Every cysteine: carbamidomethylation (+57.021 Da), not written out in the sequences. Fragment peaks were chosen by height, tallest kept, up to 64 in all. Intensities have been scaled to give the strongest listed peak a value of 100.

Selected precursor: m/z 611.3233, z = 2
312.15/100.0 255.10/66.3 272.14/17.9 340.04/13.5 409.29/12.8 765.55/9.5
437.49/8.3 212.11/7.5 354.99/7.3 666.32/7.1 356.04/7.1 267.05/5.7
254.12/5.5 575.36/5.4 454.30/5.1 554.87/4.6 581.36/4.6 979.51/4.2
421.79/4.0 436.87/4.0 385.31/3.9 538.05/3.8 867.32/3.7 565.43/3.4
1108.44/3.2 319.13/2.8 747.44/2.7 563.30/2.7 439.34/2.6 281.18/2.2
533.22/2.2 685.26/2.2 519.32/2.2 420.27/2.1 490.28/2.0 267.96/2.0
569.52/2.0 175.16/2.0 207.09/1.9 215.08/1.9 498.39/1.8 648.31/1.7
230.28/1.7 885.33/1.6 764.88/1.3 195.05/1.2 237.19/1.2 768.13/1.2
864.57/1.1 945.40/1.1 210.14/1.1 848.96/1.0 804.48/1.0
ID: EIDVVM(ox)TVATK, probability 0.90
Modified residues: oxidation on M6
Elemental formula: C52H92N12O19S
Calculated mass: 1220.6322 Da
Precursor error: -0.2 ppm
Cleavages seen: 5 of 10
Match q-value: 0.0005
From protein: Purine biosynthesis transcriptional repressor PurR (purR, P37551)
Position in protein: 130-140
Species: Bacillus subtilis
Neutral mass: 1220.632 Da
Residues whose order the peaks leave open: E1-I2, D3-V4, T7-V8, A9-K11
Ions assigned: 319.13 y3, 340.04 b3-H2O, 439.34 b4-H2O, 490.28 y9^2+, 519.32 y5, 666.32 y6, 685.26 b6-H2O, 747.44 y7-H2O, 765.55 y7, 979.51 y9

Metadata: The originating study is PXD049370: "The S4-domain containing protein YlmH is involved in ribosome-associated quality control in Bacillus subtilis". The material is from Bacillus subtilis subsp. subtilis str. 168. Experimental condition: strain: 168; material: cells; medium: LB; extract: anti-FLAG affinity pull-down, in-gel tryptic digest. The proteins underwent trypsin digestion. The spectra were recorded on Q Exactive Plus. The fragment scans are low resolution (about ±0.5 m/z).